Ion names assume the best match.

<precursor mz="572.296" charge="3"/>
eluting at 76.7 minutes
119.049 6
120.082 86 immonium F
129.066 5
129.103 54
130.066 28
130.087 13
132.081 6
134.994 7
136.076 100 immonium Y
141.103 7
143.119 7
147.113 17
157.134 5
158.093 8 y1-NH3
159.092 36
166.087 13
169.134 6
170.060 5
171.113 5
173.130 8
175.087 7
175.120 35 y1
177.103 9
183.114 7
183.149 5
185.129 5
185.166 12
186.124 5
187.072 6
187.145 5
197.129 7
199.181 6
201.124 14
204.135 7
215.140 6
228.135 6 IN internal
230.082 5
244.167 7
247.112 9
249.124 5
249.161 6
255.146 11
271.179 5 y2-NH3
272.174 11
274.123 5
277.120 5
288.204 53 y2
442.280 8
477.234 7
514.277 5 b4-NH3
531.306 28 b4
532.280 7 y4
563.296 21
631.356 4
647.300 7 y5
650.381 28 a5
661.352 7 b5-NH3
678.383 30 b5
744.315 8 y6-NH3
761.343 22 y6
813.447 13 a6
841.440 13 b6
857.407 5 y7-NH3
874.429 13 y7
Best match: RFINFYLNDEDIR (0.90)
Modifications: none; Elemental formula: C78H115N21O23; Explained intensity: 52%; Bond coverage: 8 of 12; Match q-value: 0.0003

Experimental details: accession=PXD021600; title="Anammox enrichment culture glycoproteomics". The study's record names Candidatus Kuenenia stuttgartensis and Candidatus Brocadia sapporoensis. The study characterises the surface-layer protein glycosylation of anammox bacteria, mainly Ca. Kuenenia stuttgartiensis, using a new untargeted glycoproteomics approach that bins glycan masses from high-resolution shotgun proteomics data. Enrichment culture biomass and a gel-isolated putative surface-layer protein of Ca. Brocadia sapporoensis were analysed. The sample: material: enrichment culture biomass. Enzyme: trypsin. MS instrument: Q Exactive | fragmentation: HCD.